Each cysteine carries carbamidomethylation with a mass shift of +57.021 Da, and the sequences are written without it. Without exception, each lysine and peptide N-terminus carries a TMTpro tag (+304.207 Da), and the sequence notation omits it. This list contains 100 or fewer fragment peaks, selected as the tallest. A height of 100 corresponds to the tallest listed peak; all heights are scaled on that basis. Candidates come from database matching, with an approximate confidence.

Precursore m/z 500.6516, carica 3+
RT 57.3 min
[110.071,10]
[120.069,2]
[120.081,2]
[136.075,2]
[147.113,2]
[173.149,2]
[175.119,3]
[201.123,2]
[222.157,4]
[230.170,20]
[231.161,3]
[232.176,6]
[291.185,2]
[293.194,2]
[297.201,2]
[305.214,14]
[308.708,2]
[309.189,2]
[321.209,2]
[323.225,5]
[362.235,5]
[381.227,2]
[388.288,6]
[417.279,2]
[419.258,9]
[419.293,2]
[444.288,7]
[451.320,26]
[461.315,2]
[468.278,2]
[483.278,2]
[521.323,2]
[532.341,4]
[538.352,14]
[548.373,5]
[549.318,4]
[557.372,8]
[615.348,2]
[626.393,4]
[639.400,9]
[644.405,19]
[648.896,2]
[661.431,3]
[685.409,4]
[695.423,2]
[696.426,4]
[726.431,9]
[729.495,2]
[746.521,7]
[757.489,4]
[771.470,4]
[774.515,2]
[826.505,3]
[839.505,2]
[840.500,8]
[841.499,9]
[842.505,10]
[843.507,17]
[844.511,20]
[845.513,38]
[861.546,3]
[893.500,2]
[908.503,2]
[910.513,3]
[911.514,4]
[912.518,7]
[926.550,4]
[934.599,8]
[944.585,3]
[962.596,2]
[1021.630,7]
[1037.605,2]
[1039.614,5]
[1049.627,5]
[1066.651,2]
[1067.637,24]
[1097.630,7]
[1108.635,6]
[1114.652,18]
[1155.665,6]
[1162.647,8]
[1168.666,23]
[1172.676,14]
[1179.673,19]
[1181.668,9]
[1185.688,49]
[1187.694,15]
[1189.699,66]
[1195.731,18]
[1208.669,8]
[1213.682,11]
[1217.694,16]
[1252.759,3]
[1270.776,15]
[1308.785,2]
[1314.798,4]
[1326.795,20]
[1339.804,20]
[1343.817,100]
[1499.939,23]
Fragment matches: 451.320 is y1+ +K, 538.352 is y2+ +S, 639.400 is y3+ +T, 726.431 is y4+ +S, 926.550 is y6+ +SL, 461.315 is b1+ +R, 231.161 is b1++, 661.431 is b3+ +LS, 774.515 is b4+ +L, 861.546 is b5+ +S, 962.596 is b6+ +T, 1049.627 is b7+ +S, 521.323 is y2-NH3+, 1021.630 is y7-H2O+, 557.372 is b2-NH3+, 644.405 is b3-NH3+, 757.489 is b4-NH3+, 944.585 is b6-H2O+, 746.521 is a4+, 934.599 is a6+, 1499.939 is parent+, 305.214 is tag ion
Likeliest peptide: RLSLSTSK (prob. 99%)
Modified residues: only the fixed ones; Calculated mass: 1498.9328 Da; Backbone bonds with an ion: 7 of 7; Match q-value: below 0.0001; Protein: Delta-1-pyrroline-5-carboxylate synthase (Aldh18a1, Q9Z110); Location: 425-432

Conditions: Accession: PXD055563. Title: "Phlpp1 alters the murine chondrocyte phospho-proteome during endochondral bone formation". Species sampled: Mus musculus. The protease here was trypsin. Spectrometer: Orbitrap Fusion Lumos.